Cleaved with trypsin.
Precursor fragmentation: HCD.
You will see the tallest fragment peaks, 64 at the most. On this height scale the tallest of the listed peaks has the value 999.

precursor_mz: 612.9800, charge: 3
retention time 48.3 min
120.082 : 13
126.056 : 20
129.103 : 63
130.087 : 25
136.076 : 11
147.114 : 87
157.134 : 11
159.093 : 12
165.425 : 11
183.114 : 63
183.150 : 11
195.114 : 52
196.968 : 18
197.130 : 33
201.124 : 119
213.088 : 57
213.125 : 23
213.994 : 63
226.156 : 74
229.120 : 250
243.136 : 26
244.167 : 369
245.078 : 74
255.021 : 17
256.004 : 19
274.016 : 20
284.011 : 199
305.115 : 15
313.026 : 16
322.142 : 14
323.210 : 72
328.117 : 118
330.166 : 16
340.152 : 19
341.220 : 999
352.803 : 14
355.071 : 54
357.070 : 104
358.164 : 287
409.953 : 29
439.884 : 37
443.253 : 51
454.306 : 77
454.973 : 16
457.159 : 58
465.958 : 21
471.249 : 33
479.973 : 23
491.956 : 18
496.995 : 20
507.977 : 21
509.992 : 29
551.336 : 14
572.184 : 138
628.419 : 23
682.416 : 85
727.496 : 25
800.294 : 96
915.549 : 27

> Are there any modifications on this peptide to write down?
The answer is no.

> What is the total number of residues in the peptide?
Number of residues: 16.

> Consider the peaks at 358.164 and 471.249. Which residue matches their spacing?
A gap of 113.085 fits leucine or isoleucine (L/I), residue mass 113.084.

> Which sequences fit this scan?
LDEIPDDEDLDLIPPK, probability 99%

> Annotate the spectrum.
- y(1)-18, 129.103
- y(1)-17, 130.087
- y(1), 147.114
- int(PP), 195.114
- a(2), 201.124
- int(PD), 213.088
- y(2)-18, 226.156
- b(2), 229.120
- int(EI), 243.136
- y(2), 244.167
- int(DE), 245.078
- y(3)-18, 323.210
- int(PDD), 328.117
- a(3), 330.166
- b(3)-18, 340.152
- y(3), 341.220
- b(3), 358.164
- a(4), 443.253
- y(4), 454.306
- int(PDDE), 457.159
- b(4), 471.249
- int(PDDED), 572.184
- y(6), 682.416

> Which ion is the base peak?
m/z 341.220: y(3), the last 3 residues (PPK), charge 1+.